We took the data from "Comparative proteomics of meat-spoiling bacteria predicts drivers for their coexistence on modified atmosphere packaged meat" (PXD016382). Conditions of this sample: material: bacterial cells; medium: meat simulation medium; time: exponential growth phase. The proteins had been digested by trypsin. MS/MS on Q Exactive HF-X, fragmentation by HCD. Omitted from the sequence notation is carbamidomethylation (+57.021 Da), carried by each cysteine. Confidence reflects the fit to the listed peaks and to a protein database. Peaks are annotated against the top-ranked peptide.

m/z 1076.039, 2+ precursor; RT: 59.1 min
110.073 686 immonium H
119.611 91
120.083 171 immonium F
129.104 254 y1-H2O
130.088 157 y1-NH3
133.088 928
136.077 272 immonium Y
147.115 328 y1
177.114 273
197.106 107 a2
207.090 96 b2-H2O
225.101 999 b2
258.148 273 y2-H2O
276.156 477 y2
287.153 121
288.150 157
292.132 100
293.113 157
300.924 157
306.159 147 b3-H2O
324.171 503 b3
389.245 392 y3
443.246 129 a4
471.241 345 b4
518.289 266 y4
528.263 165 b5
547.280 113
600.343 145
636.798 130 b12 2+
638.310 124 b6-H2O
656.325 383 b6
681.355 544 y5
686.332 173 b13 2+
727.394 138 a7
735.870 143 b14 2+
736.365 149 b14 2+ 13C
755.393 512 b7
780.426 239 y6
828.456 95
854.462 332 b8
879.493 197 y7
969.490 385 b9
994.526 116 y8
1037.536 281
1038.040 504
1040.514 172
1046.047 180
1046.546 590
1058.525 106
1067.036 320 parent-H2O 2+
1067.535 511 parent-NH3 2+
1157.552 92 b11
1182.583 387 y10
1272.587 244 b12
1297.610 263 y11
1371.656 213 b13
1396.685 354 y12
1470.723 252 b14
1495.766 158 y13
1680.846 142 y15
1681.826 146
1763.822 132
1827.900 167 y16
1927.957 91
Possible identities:
* HSVFGQVVDGMDVVYEIEK	99%
Formula: C96H147N23O31S
Monoisotopic mass: 2150.0354 Da
Matched intensity: 73%
Cleavages seen: 16 of 18
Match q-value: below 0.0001
Protein's organism: Carnobacterium divergens
Neutral mass: 2150.063 Da
Order not fixed by the main ion series: H1-S2, G10-M11